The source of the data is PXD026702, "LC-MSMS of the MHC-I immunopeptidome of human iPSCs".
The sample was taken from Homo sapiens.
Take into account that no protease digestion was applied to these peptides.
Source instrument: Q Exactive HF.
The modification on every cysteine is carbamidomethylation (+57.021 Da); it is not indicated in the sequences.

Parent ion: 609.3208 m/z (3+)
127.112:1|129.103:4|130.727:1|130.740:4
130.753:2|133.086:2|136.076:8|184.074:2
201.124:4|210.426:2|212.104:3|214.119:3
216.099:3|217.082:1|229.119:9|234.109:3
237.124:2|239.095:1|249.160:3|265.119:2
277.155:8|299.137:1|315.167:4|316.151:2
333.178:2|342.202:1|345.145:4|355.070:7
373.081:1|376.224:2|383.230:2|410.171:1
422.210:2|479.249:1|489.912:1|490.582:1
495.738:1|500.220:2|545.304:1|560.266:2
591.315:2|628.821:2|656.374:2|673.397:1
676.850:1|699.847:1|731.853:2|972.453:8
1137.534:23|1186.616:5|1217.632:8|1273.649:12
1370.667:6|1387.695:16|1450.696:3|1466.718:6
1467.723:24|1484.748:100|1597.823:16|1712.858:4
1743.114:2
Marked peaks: a2 201.124, int. PN 212.104, b2 229.119, int. PNS 299.137, b3 342.202, y5 545.304, y13-NH3++ 628.821, y6-NH3 656.374, y6 673.397, y12 1186.616, y13 1273.649, y14-NH3 1370.667, y14 1387.695, y15-NH3 1467.723, y15 1484.748, y16 1597.823, y17 1712.858
Putative IDs:
  LDLPNSGGEAQAKKLGNN (strong, 90%)
Modified residues: none | Elemental formula: C76H128N24O28 | Error: +4.1 ppm | Protein match: 3-hydroxyacyl-CoA dehydrogenase type-2 (HSD17B10, Q99714) | Location: 40-57 | Organism: Homo sapiens